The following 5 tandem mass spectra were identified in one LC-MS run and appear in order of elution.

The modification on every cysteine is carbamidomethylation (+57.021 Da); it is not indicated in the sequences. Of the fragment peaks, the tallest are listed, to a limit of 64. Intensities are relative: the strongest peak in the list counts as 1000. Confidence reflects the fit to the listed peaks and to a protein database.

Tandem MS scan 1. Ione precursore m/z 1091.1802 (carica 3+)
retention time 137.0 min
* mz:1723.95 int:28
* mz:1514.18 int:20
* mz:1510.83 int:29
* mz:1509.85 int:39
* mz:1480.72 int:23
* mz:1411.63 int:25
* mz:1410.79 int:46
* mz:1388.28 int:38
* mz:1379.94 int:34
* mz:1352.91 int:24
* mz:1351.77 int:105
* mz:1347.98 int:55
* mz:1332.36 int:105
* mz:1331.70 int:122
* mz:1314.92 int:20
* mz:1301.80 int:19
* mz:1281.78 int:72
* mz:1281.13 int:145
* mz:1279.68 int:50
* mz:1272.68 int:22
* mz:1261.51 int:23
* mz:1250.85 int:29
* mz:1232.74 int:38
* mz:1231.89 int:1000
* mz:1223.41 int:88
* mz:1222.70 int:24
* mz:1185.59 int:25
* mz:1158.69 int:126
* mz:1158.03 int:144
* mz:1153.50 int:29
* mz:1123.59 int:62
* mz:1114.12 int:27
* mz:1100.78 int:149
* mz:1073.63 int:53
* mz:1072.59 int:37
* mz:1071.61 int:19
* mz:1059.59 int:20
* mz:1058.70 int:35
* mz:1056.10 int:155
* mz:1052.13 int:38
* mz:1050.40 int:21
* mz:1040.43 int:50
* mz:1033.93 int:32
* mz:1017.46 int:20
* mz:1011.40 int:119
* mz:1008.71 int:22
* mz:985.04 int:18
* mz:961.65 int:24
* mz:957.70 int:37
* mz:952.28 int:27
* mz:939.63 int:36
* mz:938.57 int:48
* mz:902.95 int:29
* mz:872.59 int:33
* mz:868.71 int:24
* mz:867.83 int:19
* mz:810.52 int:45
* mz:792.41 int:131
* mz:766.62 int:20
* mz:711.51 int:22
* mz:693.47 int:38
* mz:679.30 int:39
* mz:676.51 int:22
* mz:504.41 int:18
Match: ADYFLTVFDPSGNTLVNEQFEAEHEEAAK - high, 90%
Chemical formula: C146H211N35O51
Theoretical neutral mass: 3270.4993 Da
Backbone bonds with an ion: 9 of 28
Organism: Bacillus subtilis
What each peak is:
* mz:1723.95 int:28 "unassigned"
* mz:1514.18 int:20 "unassigned"
* mz:1510.83 int:29 "unassigned"
* mz:1509.85 int:39 "unassigned"
* mz:1480.72 int:23 "unassigned"
* mz:1411.63 int:25 "unassigned"
* mz:1410.79 int:46 "unassigned"
* mz:1388.28 int:38 "y25++"
* mz:1379.94 int:34 "unassigned"
* mz:1352.91 int:24 "unassigned"
* mz:1351.77 int:105 "unassigned"
* mz:1347.98 int:55 "unassigned"
* mz:1332.36 int:105 "unassigned"
* mz:1331.70 int:122 "y24++"
* mz:1314.92 int:20 "unassigned"
* mz:1301.80 int:19 "unassigned"
* mz:1281.78 int:72 "unassigned"
* mz:1281.13 int:145 "y23++"
* mz:1279.68 int:50 "unassigned"
* mz:1272.68 int:22 "unassigned"
* mz:1261.51 int:23 "unassigned"
* mz:1250.85 int:29 "unassigned"
* mz:1232.74 int:38 "unassigned"
* mz:1231.89 int:1000 "y22++"
* mz:1223.41 int:88 "y22-NH3++"
* mz:1222.70 int:24 "unassigned"
* mz:1185.59 int:25 "b21-H2O++"
* mz:1158.69 int:126 "unassigned"
* mz:1158.03 int:144 "y21++"
* mz:1153.50 int:29 "unassigned"
* mz:1123.59 int:62 "unassigned"
* mz:1114.12 int:27 "unassigned"
* mz:1100.78 int:149 "y20++"
* mz:1073.63 int:53 "unassigned"
* mz:1072.59 int:37 "b9"
* mz:1071.61 int:19 "unassigned"
* mz:1059.59 int:20 "unassigned"
* mz:1058.70 int:35 "unassigned"
* mz:1056.10 int:155 "unassigned"
* mz:1052.13 int:38 "y19++"
* mz:1050.40 int:21 "unassigned"
* mz:1040.43 int:50 "unassigned"
* mz:1033.93 int:32 "unassigned"
* mz:1017.46 int:20 "unassigned"
* mz:1011.40 int:119 "unassigned"
* mz:1008.71 int:22 "y18++"
* mz:985.04 int:18 "unassigned"
* mz:961.65 int:24 "unassigned"
* mz:957.70 int:37 "unassigned"
* mz:952.28 int:27 "unassigned"
* mz:939.63 int:36 "unassigned"
* mz:938.57 int:48 "unassigned"
* mz:902.95 int:29 "unassigned"
* mz:872.59 int:33 "y15++"
* mz:868.71 int:24 "unassigned"
* mz:867.83 int:19 "unassigned"
* mz:810.52 int:45 "b7"
* mz:792.41 int:131 "b7-H2O"
* mz:766.62 int:20 "unassigned"
* mz:711.51 int:22 "b6"
* mz:693.47 int:38 "unassigned"
* mz:679.30 int:39 "unassigned"
* mz:676.51 int:22 "unassigned"
* mz:504.41 int:18 "unassigned"

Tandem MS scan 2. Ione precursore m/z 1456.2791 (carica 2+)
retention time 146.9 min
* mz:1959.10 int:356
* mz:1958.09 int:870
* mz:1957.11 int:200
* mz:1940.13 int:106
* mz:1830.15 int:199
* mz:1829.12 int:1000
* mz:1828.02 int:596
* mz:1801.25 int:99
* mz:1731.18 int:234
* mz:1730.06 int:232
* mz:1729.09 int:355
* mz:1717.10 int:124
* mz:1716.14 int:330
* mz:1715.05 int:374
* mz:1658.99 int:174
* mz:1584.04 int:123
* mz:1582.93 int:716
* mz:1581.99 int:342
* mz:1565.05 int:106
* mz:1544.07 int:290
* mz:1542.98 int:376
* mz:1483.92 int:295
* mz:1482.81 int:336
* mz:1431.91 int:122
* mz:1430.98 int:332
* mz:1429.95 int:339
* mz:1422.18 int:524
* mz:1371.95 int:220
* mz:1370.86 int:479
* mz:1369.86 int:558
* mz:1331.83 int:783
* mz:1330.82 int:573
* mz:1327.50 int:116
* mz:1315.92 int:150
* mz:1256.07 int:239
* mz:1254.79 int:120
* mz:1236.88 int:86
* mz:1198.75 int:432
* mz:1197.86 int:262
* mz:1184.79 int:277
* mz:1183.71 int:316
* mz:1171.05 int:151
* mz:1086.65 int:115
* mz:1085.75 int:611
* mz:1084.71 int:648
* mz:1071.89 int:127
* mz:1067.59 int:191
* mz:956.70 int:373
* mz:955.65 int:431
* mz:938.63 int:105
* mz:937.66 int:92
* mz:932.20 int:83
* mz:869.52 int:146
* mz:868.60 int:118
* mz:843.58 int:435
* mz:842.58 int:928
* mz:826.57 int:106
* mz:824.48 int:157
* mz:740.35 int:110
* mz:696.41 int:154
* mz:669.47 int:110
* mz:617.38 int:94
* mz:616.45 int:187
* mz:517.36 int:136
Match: IGITHFAQSELGDIVFVELPEVGAEIK - very high, 99%
Chemical formula: C134H211N31O41
Theoretical neutral mass: 2910.5379 Da
Backbone bonds with an ion: 12 of 26
Organism: Bacillus subtilis
What each peak is:
* mz:1959.10 int:356 "unassigned"
* mz:1958.09 int:870 "unassigned"
* mz:1957.11 int:200 "b18 or y18"
* mz:1940.13 int:106 "b18-NH3 or y18-NH3"
* mz:1830.15 int:199 "unassigned"
* mz:1829.12 int:1000 "unassigned"
* mz:1828.02 int:596 "y17 or b17"
* mz:1801.25 int:99 "unassigned"
* mz:1731.18 int:234 "unassigned"
* mz:1730.06 int:232 "b16 13C"
* mz:1729.09 int:355 "b16"
* mz:1717.10 int:124 "unassigned"
* mz:1716.14 int:330 "y16 13C"
* mz:1715.05 int:374 "y16"
* mz:1658.99 int:174 "unassigned"
* mz:1584.04 int:123 "unassigned"
* mz:1582.93 int:716 "unassigned"
* mz:1581.99 int:342 "b15"
* mz:1565.05 int:106 "unassigned"
* mz:1544.07 int:290 "y14 13C"
* mz:1542.98 int:376 "y14"
* mz:1483.92 int:295 "b14 13C"
* mz:1482.81 int:336 "b14"
* mz:1431.91 int:122 "unassigned"
* mz:1430.98 int:332 "y13 13C"
* mz:1429.95 int:339 "y13"
* mz:1422.18 int:524 "unassigned"
* mz:1371.95 int:220 "unassigned"
* mz:1370.86 int:479 "b13 13C"
* mz:1369.86 int:558 "b13"
* mz:1331.83 int:783 "unassigned"
* mz:1330.82 int:573 "y12"
* mz:1327.50 int:116 "unassigned"
* mz:1315.92 int:150 "unassigned"
* mz:1256.07 int:239 "unassigned"
* mz:1254.79 int:120 "b12"
* mz:1236.88 int:86 "b12-H2O"
* mz:1198.75 int:432 "unassigned"
* mz:1197.86 int:262 "b11"
* mz:1184.79 int:277 "y11 13C"
* mz:1183.71 int:316 "y11"
* mz:1171.05 int:151 "unassigned"
* mz:1086.65 int:115 "unassigned"
* mz:1085.75 int:611 "unassigned"
* mz:1084.71 int:648 "y10"
* mz:1071.89 int:127 "unassigned"
* mz:1067.59 int:191 "b10-NH3"
* mz:956.70 int:373 "unassigned"
* mz:955.65 int:431 "y9 or b9"
* mz:938.63 int:105 "b9-NH3 or y9-NH3"
* mz:937.66 int:92 "y9-H2O or b9-H2O"
* mz:932.20 int:83 "unassigned"
* mz:869.52 int:146 "unassigned"
* mz:868.60 int:118 "b8"
* mz:843.58 int:435 "y8 13C"
* mz:842.58 int:928 "y8"
* mz:826.57 int:106 "unassigned"
* mz:824.48 int:157 "y8-H2O"
* mz:740.35 int:110 "unassigned"
* mz:696.41 int:154 "unassigned"
* mz:669.47 int:110 "b6"
* mz:617.38 int:94 "y6 13C"
* mz:616.45 int:187 "y6"
* mz:517.36 int:136 "y5"

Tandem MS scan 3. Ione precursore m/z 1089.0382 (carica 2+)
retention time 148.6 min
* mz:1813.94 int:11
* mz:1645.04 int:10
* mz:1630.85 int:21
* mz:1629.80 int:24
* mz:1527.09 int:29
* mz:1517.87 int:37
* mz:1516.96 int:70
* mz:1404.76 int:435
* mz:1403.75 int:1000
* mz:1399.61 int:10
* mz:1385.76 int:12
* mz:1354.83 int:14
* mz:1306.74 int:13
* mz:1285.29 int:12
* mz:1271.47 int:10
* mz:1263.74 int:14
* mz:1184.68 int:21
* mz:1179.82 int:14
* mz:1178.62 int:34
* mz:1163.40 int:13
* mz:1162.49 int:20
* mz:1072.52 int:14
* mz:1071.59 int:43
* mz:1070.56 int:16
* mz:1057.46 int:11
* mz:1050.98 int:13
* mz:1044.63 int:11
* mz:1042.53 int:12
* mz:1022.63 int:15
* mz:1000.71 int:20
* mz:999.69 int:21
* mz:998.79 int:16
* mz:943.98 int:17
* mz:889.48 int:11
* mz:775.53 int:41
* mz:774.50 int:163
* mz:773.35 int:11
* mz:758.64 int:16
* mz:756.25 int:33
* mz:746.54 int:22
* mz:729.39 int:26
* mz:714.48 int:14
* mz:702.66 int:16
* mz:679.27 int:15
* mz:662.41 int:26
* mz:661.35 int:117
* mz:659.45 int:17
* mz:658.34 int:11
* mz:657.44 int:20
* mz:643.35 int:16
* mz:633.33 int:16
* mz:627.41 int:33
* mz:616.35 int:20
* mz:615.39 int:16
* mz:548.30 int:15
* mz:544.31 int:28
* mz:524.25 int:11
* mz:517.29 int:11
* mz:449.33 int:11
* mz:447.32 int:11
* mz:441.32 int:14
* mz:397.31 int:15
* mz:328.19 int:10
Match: AFDDVLIPGAMQELEALGCK - high, 90%
Chemical formula: C95H153N23O31S2
Theoretical neutral mass: 2176.0544 Da
Backbone bonds with an ion: 4 of 19
Organism: Bacillus subtilis
What each peak is:
* mz:1813.94 int:11 "b17"
* mz:1645.04 int:10 "unassigned"
* mz:1630.85 int:21 "unassigned"
* mz:1629.80 int:24 "unassigned"
* mz:1527.09 int:29 "unassigned"
* mz:1517.87 int:37 "y14 13C"
* mz:1516.96 int:70 "y14"
* mz:1404.76 int:435 "y13 13C"
* mz:1403.75 int:1000 "y13"
* mz:1399.61 int:10 "unassigned"
* mz:1385.76 int:12 "unassigned"
* mz:1354.83 int:14 "unassigned"
* mz:1306.74 int:13 "unassigned"
* mz:1285.29 int:12 "unassigned"
* mz:1271.47 int:10 "unassigned"
* mz:1263.74 int:14 "unassigned"
* mz:1184.68 int:21 "unassigned"
* mz:1179.82 int:14 "y10 13C"
* mz:1178.62 int:34 "y10"
* mz:1163.40 int:13 "unassigned"
* mz:1162.49 int:20 "unassigned"
* mz:1072.52 int:14 "unassigned"
* mz:1071.59 int:43 "unassigned"
* mz:1070.56 int:16 "unassigned"
* mz:1057.46 int:11 "unassigned"
* mz:1050.98 int:13 "unassigned"
* mz:1044.63 int:11 "unassigned"
* mz:1042.53 int:12 "unassigned"
* mz:1022.63 int:15 "unassigned"
* mz:1000.71 int:20 "unassigned"
* mz:999.69 int:21 "b10"
* mz:998.79 int:16 "unassigned"
* mz:943.98 int:17 "unassigned"
* mz:889.48 int:11 "unassigned"
* mz:775.53 int:41 "b7 13C"
* mz:774.50 int:163 "b7"
* mz:773.35 int:11 "unassigned"
* mz:758.64 int:16 "unassigned"
* mz:756.25 int:33 "unassigned"
* mz:746.54 int:22 "a7"
* mz:729.39 int:26 "unassigned"
* mz:714.48 int:14 "unassigned"
* mz:702.66 int:16 "unassigned"
* mz:679.27 int:15 "unassigned"
* mz:662.41 int:26 "b6 13C"
* mz:661.35 int:117 "b6"
* mz:659.45 int:17 "unassigned"
* mz:658.34 int:11 "unassigned"
* mz:657.44 int:20 "unassigned"
* mz:643.35 int:16 "unassigned"
* mz:633.33 int:16 "unassigned"
* mz:627.41 int:33 "unassigned"
* mz:616.35 int:20 "y11-H2O++"
* mz:615.39 int:16 "unassigned"
* mz:548.30 int:15 "unassigned"
* mz:544.31 int:28 "unassigned"
* mz:524.25 int:11 "unassigned"
* mz:517.29 int:11 "unassigned"
* mz:449.33 int:11 "unassigned"
* mz:447.32 int:11 "unassigned"
* mz:441.32 int:14 "unassigned"
* mz:397.31 int:15 "unassigned"
* mz:328.19 int:10 "unassigned"

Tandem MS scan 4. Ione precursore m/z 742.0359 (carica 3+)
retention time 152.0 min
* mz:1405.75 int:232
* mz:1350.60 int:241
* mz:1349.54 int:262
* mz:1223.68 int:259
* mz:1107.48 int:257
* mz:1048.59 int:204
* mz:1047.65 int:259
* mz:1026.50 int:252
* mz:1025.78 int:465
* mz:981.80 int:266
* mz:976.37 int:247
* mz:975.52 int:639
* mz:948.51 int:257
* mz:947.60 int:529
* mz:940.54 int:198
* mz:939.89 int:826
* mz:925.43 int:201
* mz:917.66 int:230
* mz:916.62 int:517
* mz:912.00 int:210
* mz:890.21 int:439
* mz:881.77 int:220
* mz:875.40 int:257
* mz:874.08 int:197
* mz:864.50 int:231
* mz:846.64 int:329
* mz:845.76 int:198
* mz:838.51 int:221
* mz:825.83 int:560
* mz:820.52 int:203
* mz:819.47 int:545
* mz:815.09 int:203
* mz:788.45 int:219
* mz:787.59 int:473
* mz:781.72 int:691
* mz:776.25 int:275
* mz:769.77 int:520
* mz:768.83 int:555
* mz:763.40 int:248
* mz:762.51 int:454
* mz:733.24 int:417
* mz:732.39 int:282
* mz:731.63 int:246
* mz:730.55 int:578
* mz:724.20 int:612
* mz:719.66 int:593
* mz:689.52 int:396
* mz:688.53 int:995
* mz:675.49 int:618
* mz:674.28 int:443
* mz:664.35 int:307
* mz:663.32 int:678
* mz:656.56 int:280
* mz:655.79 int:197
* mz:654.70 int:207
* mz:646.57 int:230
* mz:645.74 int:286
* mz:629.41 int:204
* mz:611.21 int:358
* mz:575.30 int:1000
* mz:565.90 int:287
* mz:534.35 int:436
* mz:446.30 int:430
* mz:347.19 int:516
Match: MLSQTLLEMTEQMIEVAEK - very high, 99%
Chemical formula: C94H162N22O33S3
Theoretical neutral mass: 2223.0837 Da
Backbone bonds with an ion: 10 of 18
Organism: Bacillus subtilis
What each peak is:
* mz:1405.75 int:232 "b12"
* mz:1350.60 int:241 "unassigned"
* mz:1349.54 int:262 "unassigned"
* mz:1223.68 int:259 "unassigned"
* mz:1107.48 int:257 "unassigned"
* mz:1048.59 int:204 "b9 13C"
* mz:1047.65 int:259 "b9"
* mz:1026.50 int:252 "unassigned"
* mz:1025.78 int:465 "unassigned"
* mz:981.80 int:266 "unassigned"
* mz:976.37 int:247 "unassigned"
* mz:975.52 int:639 "unassigned"
* mz:948.51 int:257 "y8 13C"
* mz:947.60 int:529 "y8"
* mz:940.54 int:198 "unassigned"
* mz:939.89 int:826 "b16++"
* mz:925.43 int:201 "unassigned"
* mz:917.66 int:230 "b8 13C"
* mz:916.62 int:517 "b8"
* mz:912.00 int:210 "unassigned"
* mz:890.21 int:439 "b15++"
* mz:881.77 int:220 "unassigned"
* mz:875.40 int:257 "unassigned"
* mz:874.08 int:197 "y15-H2O++"
* mz:864.50 int:231 "unassigned"
* mz:846.64 int:329 "unassigned"
* mz:845.76 int:198 "unassigned"
* mz:838.51 int:221 "unassigned"
* mz:825.83 int:560 "b14++"
* mz:820.52 int:203 "y7 13C"
* mz:819.47 int:545 "y7"
* mz:815.09 int:203 "unassigned"
* mz:788.45 int:219 "b7 13C"
* mz:787.59 int:473 "b7"
* mz:781.72 int:691 "unassigned"
* mz:776.25 int:275 "y13++"
* mz:769.77 int:520 "unassigned"
* mz:768.83 int:555 "b13++"
* mz:763.40 int:248 "unassigned"
* mz:762.51 int:454 "unassigned"
* mz:733.24 int:417 "unassigned"
* mz:732.39 int:282 "unassigned"
* mz:731.63 int:246 "unassigned"
* mz:730.55 int:578 "unassigned"
* mz:724.20 int:612 "unassigned"
* mz:719.66 int:593 "y12++"
* mz:689.52 int:396 "y6 13C"
* mz:688.53 int:995 "y6"
* mz:675.49 int:618 "unassigned"
* mz:674.28 int:443 "b6"
* mz:664.35 int:307 "unassigned"
* mz:663.32 int:678 "unassigned"
* mz:656.56 int:280 "unassigned"
* mz:655.79 int:197 "unassigned"
* mz:654.70 int:207 "y11++"
* mz:646.57 int:230 "unassigned"
* mz:645.74 int:286 "unassigned"
* mz:629.41 int:204 "unassigned"
* mz:611.21 int:358 "unassigned"
* mz:575.30 int:1000 "y5"
* mz:565.90 int:287 "b10-H2O++"
* mz:534.35 int:436 "unassigned"
* mz:446.30 int:430 "y4"
* mz:347.19 int:516 "y3"

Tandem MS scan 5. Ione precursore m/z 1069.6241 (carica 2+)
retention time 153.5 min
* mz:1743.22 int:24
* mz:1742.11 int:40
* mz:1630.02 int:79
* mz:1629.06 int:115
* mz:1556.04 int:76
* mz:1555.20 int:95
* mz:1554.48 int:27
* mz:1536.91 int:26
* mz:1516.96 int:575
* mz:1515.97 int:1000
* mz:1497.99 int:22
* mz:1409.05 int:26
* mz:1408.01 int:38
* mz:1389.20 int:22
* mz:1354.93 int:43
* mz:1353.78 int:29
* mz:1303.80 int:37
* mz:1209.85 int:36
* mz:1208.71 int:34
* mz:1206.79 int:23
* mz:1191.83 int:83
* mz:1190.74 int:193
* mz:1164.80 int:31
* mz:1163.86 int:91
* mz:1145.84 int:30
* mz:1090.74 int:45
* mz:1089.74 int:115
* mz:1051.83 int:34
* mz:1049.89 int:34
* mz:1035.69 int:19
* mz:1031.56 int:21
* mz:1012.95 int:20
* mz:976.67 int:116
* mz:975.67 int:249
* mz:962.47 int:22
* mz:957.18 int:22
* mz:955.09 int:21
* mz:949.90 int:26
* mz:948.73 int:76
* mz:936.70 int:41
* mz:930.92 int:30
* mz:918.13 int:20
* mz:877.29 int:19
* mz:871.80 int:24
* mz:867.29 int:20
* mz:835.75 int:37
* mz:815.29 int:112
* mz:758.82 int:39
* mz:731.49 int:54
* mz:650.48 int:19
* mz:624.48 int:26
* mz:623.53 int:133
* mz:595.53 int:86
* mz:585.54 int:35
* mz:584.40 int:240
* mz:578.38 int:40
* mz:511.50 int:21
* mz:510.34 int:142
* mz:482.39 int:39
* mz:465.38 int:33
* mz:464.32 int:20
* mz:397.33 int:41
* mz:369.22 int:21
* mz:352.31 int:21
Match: LIGLLLPDITNPFFPQLAR - very high, 99%
Chemical formula: C103H164N24O25
Theoretical neutral mass: 2137.2299 Da
Backbone bonds with an ion: 9 of 18
Organism: Bacillus subtilis
What each peak is:
* mz:1743.22 int:24 "y15 13C"
* mz:1742.11 int:40 "y15"
* mz:1630.02 int:79 "y14 13C"
* mz:1629.06 int:115 "y14"
* mz:1556.04 int:76 "b14 13C"
* mz:1555.20 int:95 "b14"
* mz:1554.48 int:27 "unassigned"
* mz:1536.91 int:26 "b14-H2O"
* mz:1516.96 int:575 "y13 13C"
* mz:1515.97 int:1000 "y13"
* mz:1497.99 int:22 "y13-H2O"
* mz:1409.05 int:26 "b13 13C"
* mz:1408.01 int:38 "b13"
* mz:1389.20 int:22 "unassigned"
* mz:1354.93 int:43 "unassigned"
* mz:1353.78 int:29 "unassigned"
* mz:1303.80 int:37 "y11"
* mz:1209.85 int:36 "unassigned"
* mz:1208.71 int:34 "unassigned"
* mz:1206.79 int:23 "unassigned"
* mz:1191.83 int:83 "y10 13C"
* mz:1190.74 int:193 "y10"
* mz:1164.80 int:31 "b11 13C"
* mz:1163.86 int:91 "b11"
* mz:1145.84 int:30 "b11-H2O"
* mz:1090.74 int:45 "y9 13C"
* mz:1089.74 int:115 "y9"
* mz:1051.83 int:34 "unassigned"
* mz:1049.89 int:34 "b10"
* mz:1035.69 int:19 "unassigned"
* mz:1031.56 int:21 "unassigned"
* mz:1012.95 int:20 "unassigned"
* mz:976.67 int:116 "y8 13C"
* mz:975.67 int:249 "y8"
* mz:962.47 int:22 "unassigned"
* mz:957.18 int:22 "unassigned"
* mz:955.09 int:21 "unassigned"
* mz:949.90 int:26 "b9 13C"
* mz:948.73 int:76 "b9"
* mz:936.70 int:41 "unassigned"
* mz:930.92 int:30 "unassigned"
* mz:918.13 int:20 "unassigned"
* mz:877.29 int:19 "unassigned"
* mz:871.80 int:24 "y15++"
* mz:867.29 int:20 "unassigned"
* mz:835.75 int:37 "b8"
* mz:815.29 int:112 "y14++"
* mz:758.82 int:39 "unassigned"
* mz:731.49 int:54 "y6"
* mz:650.48 int:19 "unassigned"
* mz:624.48 int:26 "b6 13C"
* mz:623.53 int:133 "b6"
* mz:595.53 int:86 "a6"
* mz:585.54 int:35 "y5 13C"
* mz:584.40 int:240 "y5"
* mz:578.38 int:40 "unassigned"
* mz:511.50 int:21 "b5 13C"
* mz:510.34 int:142 "b5"
* mz:482.39 int:39 "a5"
* mz:465.38 int:33 "unassigned"
* mz:464.32 int:20 "unassigned"
* mz:397.33 int:41 "b4"
* mz:369.22 int:21 "unassigned"
* mz:352.31 int:21 "unassigned"

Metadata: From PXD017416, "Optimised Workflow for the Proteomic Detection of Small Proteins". Origin (species): Bacillus subtilis subsp. subtilis str. 168. The sample: strain: 168 trp+; material: cells; extract: trypsin digest; method: LTQ Orbitrap Elite, CID. Protease: trypsin. For these spectra the fragmentation method was CID. Fragment m/z values are accurate only to about 0.5.